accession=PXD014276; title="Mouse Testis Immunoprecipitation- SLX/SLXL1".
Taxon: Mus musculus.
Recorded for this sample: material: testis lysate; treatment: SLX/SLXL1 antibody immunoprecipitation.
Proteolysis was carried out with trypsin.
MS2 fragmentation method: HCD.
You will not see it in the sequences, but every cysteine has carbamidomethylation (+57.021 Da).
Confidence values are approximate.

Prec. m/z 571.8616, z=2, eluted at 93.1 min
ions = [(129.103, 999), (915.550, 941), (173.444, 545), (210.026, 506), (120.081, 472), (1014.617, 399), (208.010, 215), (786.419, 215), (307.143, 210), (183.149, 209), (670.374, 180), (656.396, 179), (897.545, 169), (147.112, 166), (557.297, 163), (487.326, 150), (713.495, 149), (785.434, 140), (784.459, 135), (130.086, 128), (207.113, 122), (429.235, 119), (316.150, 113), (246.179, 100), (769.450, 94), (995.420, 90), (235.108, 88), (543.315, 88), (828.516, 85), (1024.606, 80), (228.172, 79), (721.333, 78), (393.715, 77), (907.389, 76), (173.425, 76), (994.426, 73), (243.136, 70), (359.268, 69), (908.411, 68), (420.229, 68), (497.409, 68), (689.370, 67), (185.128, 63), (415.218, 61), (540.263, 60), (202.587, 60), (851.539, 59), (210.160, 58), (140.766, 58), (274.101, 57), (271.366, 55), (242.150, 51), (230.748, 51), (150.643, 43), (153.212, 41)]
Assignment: KVSDLIQLVK (0.99)
Mods: none
Molecular formula: C52H95N13O15
Calculated monoisotopic mass: 1141.7071 Da
Mass error: +1.4 ppm
Explained intensity: 47%
Backbone bonds with an ion: 9 of 9
Precursor neutral mass: 1141.709 Da
Order taken from the database: none
Identified fragments: y1-H2O = 129.10, y1-NH3 = 130.09, y1 = 147.11, b2-H2O = 210.16, b2 = 228.17, y2 = 246.18, SDL internal = 316.15, y3 = 359.27, VSDL internal = 415.22, SDLI internal = 429.24, y4 = 487.33, b5 = 543.32, b6 = 656.40, y6 = 713.50, b7 = 784.46, y7 = 828.52, b8 = 897.55, y8 = 915.55, y9 = 1014.62